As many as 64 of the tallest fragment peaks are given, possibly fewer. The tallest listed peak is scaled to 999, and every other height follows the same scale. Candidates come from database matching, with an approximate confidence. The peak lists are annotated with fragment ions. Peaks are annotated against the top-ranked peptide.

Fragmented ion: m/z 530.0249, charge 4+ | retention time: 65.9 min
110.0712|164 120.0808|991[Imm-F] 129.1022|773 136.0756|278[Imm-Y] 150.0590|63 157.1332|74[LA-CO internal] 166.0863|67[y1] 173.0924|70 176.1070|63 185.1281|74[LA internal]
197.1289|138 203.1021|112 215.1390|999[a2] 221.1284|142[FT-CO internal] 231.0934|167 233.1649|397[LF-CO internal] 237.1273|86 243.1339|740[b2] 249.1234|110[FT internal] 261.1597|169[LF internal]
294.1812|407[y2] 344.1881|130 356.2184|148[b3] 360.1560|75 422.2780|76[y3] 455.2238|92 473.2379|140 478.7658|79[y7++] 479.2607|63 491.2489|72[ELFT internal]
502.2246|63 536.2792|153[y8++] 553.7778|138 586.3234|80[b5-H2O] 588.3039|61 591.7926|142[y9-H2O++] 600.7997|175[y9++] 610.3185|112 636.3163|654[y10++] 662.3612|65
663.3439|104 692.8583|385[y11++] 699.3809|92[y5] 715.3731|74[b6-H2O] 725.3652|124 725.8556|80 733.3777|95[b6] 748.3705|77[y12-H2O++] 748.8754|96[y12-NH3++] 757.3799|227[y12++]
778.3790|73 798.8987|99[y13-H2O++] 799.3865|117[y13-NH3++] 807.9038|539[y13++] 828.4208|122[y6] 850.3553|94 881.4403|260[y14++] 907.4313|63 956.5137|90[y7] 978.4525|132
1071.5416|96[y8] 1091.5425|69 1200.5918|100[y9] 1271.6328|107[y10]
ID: LELFTELAEDKENYKKF
Probability correct: 0.99
Other possibilities: none found
Theoretical neutral mass: 2116.0728 Da
Matched intensity: 72%
Bond coverage: 14 of 16
Taxon: Homo sapiens
Neutral mass: 2116.070 Da
Residues whose order the peaks leave open: L1-E2, N13-Y14

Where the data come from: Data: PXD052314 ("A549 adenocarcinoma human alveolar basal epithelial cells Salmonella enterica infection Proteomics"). The study's record names Escherichia coli and Homo sapiens. A549 cells infected with Salmonella enterica; MAPP proteasome-peptide isolation, proteasome pull-down and whole-cell extract; trypsin digestion for shotgun; label-free LC-MS/MS on Orbitrap Exploris 480. Sample details: strain: A549; material: cells. Data were acquired on peptides that had not been treated with a protease. The measurements used Orbitrap Exploris 480 as the mass spectrometer and HCD for fragmentation.